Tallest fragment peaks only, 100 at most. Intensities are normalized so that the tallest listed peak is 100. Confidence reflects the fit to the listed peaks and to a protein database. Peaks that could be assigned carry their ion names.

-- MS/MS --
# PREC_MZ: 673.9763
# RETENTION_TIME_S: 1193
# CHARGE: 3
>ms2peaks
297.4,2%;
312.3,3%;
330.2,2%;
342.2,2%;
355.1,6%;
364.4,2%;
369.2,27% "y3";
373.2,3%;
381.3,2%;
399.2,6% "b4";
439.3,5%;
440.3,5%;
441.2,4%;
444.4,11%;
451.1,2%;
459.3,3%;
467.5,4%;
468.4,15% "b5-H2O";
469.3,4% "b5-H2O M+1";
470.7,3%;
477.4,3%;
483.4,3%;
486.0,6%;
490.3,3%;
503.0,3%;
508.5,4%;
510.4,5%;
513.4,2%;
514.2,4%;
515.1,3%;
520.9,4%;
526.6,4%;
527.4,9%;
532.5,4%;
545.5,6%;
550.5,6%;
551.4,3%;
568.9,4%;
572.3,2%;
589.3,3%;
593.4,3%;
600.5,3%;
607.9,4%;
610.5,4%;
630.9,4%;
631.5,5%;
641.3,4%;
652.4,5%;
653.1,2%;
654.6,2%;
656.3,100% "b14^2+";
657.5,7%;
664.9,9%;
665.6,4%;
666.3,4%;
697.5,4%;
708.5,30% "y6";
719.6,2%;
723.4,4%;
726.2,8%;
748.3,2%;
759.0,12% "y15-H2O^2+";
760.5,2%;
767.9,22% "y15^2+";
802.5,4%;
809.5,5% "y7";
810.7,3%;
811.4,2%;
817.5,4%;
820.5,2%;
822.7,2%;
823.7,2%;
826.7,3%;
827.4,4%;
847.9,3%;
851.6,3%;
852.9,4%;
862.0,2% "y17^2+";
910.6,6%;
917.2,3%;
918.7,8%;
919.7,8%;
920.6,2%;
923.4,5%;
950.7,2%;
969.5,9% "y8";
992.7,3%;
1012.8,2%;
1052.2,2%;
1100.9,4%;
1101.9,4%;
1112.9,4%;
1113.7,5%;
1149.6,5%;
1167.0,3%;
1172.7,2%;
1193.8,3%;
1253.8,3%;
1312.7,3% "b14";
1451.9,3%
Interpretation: (+42.01)-ASPTSPGPEGGAC(+57.02)TPQNPPR 0.99
Mods: acetylation on the N-terminus and carbamidomethylation on C13
Formula: C83H130N26O31S
Calculated monoisotopic mass: 2018.9116 Da
Precursor error: -2.2 ppm
Taxon: Mus musculus
Residues the ladder does not order: A1-P3, P6-A12, P15-N17, P18-R20

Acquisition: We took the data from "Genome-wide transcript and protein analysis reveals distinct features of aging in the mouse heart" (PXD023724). Material from Mus musculus was analysed. Whole hearts lysed in SDS buffer, reduced/alkylated, methanol/chloroform precipitated, Lys-C/trypsin digested, TMT 10-plex labelled, basic reversed-phase fractionated into 24 fractions, LC-MS/MS on Orbitrap Fusion. Experimental condition: strain: Diversity Outbred; material: heart; mixed in run: 10 mice of ages 6, 12 and 18 months, both sexes. The peptides come from proteins digested with trypsin. Measured on Orbitrap Fusion (CID). Fragments were measured at unit resolution, so match them within 0.5 m/z.